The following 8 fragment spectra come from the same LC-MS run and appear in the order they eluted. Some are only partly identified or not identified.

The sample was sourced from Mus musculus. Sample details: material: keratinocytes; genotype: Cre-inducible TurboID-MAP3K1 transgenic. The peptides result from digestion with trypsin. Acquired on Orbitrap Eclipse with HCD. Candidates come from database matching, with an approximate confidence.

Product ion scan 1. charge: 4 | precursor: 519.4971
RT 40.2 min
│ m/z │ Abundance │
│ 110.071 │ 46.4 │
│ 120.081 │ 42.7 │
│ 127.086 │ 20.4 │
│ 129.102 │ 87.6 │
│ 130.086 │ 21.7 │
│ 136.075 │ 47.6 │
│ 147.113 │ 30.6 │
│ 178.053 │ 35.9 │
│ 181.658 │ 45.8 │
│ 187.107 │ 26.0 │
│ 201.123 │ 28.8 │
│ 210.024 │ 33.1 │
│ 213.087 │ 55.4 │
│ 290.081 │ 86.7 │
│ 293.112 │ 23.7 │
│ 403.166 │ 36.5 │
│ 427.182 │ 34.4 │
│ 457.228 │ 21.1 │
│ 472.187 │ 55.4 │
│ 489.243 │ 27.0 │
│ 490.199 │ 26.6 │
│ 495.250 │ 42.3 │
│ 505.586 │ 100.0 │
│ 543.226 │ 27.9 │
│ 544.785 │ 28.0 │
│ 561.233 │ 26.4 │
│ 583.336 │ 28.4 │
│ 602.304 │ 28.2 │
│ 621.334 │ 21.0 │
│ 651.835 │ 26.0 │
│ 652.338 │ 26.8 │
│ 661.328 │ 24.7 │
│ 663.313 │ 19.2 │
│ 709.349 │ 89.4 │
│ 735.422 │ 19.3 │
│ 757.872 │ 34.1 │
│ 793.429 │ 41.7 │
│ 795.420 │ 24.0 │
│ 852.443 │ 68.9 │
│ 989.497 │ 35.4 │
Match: (+43.01)-MDISAPDVDVHGPDWHLK 75%
Peak assignments: y1+ = 147.113; y4+ = 583.336; y6+ = 795.420; y7+ = 852.443; y8+ = 989.497; y8++ = 495.250; y9++ = 544.785; y10++ = 602.304; y11++ = 651.835; y12++ = 709.349; y13++ = 757.872; y13+++ = 505.586; b2+ = 290.081; b3+ = 403.166; b4+ = 490.199; b5+ = 561.233; y1-H2O+ = 129.102; y1-NH3+ = 130.086; b4-H2O+ = 472.187; b5-H2O+ = 543.226; internal IS = 201.123; internal PD = 213.087; internal PDVD = 427.182; internal PDVDVH = 663.313; imm H = 110.071; y11++ 13C = 652.338

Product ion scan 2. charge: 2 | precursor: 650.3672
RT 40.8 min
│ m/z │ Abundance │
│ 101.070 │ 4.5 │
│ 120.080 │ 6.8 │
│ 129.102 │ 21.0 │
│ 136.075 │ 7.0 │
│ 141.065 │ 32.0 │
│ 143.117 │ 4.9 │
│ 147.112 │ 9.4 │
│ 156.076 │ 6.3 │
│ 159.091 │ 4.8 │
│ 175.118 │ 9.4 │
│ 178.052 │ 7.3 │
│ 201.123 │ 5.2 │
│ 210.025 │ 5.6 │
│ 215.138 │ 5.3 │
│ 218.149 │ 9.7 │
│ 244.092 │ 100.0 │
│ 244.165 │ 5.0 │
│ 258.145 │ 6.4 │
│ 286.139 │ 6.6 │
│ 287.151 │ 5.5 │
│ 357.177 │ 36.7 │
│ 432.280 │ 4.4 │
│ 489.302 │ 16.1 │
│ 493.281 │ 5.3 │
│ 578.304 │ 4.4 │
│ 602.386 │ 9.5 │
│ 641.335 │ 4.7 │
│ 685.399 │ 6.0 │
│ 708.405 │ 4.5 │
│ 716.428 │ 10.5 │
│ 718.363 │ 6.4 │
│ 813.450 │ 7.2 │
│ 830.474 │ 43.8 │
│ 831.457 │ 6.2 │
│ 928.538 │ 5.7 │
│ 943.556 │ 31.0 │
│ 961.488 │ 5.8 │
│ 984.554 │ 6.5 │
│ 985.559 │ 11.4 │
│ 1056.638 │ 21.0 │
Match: (+57.02)-ADLINNLGTIAK 60%; alternatively AD(+57.02)LINNLGTIAK 15%
Peak assignments (top candidate): y1+ = 147.112; y2+ = 218.149; y4+ = 432.280; y5+ = 489.302; y6+ = 602.386; y7+ = 716.428; y8+ = 830.474; y9+ = 943.556; y10+ = 1056.638; b2+ = 244.092; b3+ = 357.177; y1-H2O+ = 129.102; y2-NH3+ = 201.123; y8-NH3+ = 813.450; a1+ = 101.070; internal TI = 215.138

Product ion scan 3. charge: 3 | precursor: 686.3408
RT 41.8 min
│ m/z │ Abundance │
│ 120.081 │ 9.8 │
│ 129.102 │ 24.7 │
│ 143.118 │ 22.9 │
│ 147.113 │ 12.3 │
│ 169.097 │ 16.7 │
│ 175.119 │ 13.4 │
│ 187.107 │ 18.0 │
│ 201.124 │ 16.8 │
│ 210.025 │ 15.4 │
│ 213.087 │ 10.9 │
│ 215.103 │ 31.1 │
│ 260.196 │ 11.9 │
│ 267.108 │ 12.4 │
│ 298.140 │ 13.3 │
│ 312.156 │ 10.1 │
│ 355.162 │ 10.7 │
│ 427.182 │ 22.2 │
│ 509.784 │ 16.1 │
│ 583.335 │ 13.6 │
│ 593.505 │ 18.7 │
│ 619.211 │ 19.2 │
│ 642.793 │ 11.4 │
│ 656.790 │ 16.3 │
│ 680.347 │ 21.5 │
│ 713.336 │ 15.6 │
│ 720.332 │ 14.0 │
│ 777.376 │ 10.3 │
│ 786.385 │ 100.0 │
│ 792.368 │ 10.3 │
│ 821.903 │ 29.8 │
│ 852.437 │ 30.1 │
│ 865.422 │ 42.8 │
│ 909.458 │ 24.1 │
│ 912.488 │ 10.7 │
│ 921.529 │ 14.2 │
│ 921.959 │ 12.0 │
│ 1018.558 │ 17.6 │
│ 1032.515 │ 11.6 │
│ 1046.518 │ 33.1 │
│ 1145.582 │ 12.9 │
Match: VDISAPDVDVHGPD(+57.02)WHLK 65%
Peak assignments: y1+ = 147.113; y2+ = 260.196; y4+ = 583.335; y6+ = 852.437; y7+ = 909.458; y8+ = 1046.518; y9+ = 1145.582; y11++ = 680.347; y13++ = 786.385; y14++ = 821.903; y15++ = 865.422; y16++ = 921.959; b2+ = 215.103; y1-H2O+ = 129.102; y13-H2O++ = 777.376; a2+ = 187.107; internal AP = 169.097; internal IS = 201.124; internal PD = 213.087; internal PDV = 312.156; internal PDVD = 427.182

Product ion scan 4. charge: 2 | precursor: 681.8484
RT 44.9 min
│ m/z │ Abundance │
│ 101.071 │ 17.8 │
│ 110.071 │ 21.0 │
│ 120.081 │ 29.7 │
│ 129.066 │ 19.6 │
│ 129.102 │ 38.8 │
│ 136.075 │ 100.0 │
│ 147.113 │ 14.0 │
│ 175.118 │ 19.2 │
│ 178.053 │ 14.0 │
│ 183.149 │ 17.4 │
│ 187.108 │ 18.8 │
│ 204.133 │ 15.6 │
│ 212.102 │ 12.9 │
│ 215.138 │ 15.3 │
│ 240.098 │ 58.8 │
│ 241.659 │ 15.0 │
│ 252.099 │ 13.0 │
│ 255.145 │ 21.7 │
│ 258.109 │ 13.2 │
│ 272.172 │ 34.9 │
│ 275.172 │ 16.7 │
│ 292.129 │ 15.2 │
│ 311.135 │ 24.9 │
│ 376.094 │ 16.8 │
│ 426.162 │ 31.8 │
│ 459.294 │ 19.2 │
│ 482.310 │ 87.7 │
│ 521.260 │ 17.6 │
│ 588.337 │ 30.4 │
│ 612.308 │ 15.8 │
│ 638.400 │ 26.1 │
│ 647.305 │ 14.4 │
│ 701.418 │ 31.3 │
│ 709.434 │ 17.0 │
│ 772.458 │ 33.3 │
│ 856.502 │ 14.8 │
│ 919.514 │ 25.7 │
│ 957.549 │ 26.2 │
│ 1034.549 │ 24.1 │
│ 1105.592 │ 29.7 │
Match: no peptide assigned

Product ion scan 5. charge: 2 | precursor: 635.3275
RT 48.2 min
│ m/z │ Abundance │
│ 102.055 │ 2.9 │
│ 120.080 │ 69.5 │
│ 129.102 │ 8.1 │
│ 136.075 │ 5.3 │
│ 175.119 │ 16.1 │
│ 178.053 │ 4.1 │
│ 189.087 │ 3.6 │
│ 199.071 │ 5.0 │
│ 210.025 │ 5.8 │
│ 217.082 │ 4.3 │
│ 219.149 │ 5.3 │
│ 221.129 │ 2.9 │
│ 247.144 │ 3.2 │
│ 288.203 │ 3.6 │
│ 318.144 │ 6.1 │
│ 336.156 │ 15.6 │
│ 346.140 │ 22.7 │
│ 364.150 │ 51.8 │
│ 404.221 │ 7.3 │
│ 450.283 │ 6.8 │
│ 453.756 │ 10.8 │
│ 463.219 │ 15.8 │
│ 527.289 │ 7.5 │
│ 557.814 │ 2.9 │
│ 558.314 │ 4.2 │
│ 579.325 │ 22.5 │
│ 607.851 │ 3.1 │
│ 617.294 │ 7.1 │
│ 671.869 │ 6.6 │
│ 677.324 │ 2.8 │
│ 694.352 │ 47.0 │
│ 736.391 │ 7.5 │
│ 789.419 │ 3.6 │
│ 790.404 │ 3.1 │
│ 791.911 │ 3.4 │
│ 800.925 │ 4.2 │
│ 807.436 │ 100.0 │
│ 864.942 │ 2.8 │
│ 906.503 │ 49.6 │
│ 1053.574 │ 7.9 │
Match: (+27.99)-STFVLDEFKR 80%; alternatively S(+27.99)TFVLDEFKR 5%
From protein: Elongation factor 1-gamma (Eef1g, Q9D8N0)
Protein positions: 286-295
Peak assignments (top candidate): y1+ = 175.119; y3+ = 450.283; y4+ = 579.325; y5+ = 694.352; y6+ = 807.436; y6++ = 404.221; y7+ = 906.503; y7++ = 453.756; y8+ = 1053.574; y8++ = 527.289; b2+ = 217.082; b3+ = 364.150; b4+ = 463.219; y5-NH3+ = 677.324; y6-H2O+ = 789.419; y6-NH3+ = 790.404; b2-H2O+ = 199.071; b3-H2O+ = 346.140; a2+ = 189.087; a3+ = 336.156; internal FV-CO = 219.149; internal FV = 247.144; imm E = 102.055; imm F = 120.080

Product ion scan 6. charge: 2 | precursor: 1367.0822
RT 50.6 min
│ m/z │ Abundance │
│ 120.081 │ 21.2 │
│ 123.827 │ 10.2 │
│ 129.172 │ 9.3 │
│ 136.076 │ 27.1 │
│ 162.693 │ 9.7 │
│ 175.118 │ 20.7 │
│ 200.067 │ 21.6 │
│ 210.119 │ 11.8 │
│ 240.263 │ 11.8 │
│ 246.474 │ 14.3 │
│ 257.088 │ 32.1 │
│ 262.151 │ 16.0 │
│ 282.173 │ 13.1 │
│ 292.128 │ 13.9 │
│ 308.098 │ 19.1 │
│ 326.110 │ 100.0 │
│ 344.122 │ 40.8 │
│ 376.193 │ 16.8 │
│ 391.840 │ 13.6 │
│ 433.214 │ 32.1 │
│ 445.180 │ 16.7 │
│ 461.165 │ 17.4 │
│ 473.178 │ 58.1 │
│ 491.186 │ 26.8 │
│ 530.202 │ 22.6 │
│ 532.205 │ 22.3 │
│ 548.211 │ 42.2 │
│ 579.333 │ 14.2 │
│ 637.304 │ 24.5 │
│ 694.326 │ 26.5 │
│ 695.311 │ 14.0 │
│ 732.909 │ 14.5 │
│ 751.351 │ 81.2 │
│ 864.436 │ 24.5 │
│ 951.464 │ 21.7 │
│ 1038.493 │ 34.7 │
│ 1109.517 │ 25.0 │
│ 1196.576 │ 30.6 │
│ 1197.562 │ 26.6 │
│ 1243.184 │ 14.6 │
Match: (+27.99)-GGGGSFGYSYGGGSGGGFSASSLGGGFGGGSR 90%
Mods: formylation on the N-terminus
Explained intensity: 75%
From protein: Keratin, type I cytoskeletal 9 (KRT9, P35527)
Protein positions: 64-95
Order taken from the database: G1-G3, Y8-F18, G26-F27
Peak assignments: y1+ = 175.118; y2+ = 262.151; y4+ = 376.193; y5+ = 433.214; y7+ = 637.304; y8+ = 694.326; y9+ = 751.351; y10+ = 864.436; y11+ = 951.464; y12+ = 1038.493; y13+ = 1109.517; y14+ = 1196.576; b3+ = 200.067; b4+ = 257.088; b5+ = 344.122; b6+ = 491.186; b7+ = 548.211; b5-H2O+ = 326.110; b6-H2O+ = 473.178; b7-H2O+ = 530.202; internal GSF = 292.128; imm F = 120.081; imm Y = 136.076

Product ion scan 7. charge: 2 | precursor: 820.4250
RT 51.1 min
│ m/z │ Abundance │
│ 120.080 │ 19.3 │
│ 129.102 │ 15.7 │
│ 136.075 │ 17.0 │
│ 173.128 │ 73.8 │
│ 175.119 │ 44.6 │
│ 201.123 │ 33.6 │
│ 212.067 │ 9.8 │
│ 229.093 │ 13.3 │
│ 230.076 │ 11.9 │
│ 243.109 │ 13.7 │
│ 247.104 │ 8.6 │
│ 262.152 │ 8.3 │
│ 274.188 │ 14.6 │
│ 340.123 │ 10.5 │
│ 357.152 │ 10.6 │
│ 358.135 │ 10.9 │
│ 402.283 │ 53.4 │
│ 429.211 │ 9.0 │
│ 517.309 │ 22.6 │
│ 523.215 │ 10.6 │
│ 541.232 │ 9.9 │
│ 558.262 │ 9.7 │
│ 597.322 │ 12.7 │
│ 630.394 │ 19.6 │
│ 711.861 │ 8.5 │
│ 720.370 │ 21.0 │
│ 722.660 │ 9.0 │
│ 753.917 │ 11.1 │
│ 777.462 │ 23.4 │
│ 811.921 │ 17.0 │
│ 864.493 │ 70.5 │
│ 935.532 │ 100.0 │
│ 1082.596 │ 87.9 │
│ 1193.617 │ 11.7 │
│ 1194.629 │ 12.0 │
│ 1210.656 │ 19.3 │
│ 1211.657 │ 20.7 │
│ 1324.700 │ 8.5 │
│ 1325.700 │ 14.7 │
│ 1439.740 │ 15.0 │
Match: SLNNQ(+0.98)FASFIDKVR 45%; alternatively SLN(+0.98)NQFASFIDKVR 45%; alternatively SLNN(+0.98)QFASFIDKVR 10%
Peak assignments (top candidate): y1+ = 175.119; y2+ = 274.188; y3+ = 402.283; y4+ = 517.309; y5+ = 630.394; y6+ = 777.462; y7+ = 864.493; y8+ = 935.532; y9+ = 1082.596; y10+ = 1211.657; y11+ = 1325.700; y12+ = 1439.740; y12++ = 720.370; b2+ = 201.123; b4+ = 429.211; b5+ = 558.262; y10-H2O+ = 1193.617; y10-NH3+ = 1194.629; y10-H2O++ = 597.322; y12-NH3++ = 711.861; b5-NH3+ = 541.232; a2+ = 173.128; precursor-NH3++ = 811.921; internal NN = 229.093; internal NNQ(+0.98) = 358.135; imm F = 120.080

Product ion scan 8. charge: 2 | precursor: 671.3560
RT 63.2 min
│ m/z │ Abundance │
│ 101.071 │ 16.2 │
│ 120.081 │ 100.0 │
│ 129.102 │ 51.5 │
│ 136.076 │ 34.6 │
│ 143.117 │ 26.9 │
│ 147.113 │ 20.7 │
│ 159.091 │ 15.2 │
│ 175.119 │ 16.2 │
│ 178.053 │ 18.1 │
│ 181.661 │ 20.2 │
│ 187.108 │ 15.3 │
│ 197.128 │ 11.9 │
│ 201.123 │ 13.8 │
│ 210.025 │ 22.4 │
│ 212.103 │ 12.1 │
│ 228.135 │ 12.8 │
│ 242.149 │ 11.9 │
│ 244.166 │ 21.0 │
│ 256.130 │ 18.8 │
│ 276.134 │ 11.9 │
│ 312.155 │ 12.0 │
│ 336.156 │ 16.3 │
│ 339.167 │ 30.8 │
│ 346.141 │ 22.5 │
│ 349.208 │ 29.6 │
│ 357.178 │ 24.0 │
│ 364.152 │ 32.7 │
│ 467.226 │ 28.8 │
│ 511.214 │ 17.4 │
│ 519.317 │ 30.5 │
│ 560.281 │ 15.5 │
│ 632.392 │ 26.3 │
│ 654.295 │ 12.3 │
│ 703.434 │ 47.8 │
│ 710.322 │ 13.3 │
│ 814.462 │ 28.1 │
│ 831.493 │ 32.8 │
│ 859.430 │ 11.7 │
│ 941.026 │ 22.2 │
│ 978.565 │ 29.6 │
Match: (+27.99)-TSFFQALGITTK 85%
Mods: formylation on the N-terminus
Explained intensity: 56%
From protein: Large ribosomal subunit protein uL10 (Rplp0, P14869)
Protein positions: 135-146
Order taken from the database: T1-F3, G8-I9
Peak assignments: y1+ = 147.113; y3+ = 349.208; y5+ = 519.317; y6+ = 632.392; y7+ = 703.434; y8+ = 831.493; y9+ = 978.565; b3+ = 364.152; b4+ = 511.214; b6+ = 710.322; y1-H2O+ = 129.102; y8-NH3+ = 814.462; b3-H2O+ = 346.141; a3+ = 336.156; internal ALG = 242.149; internal FQ = 276.134; imm Q = 101.071; imm F = 120.081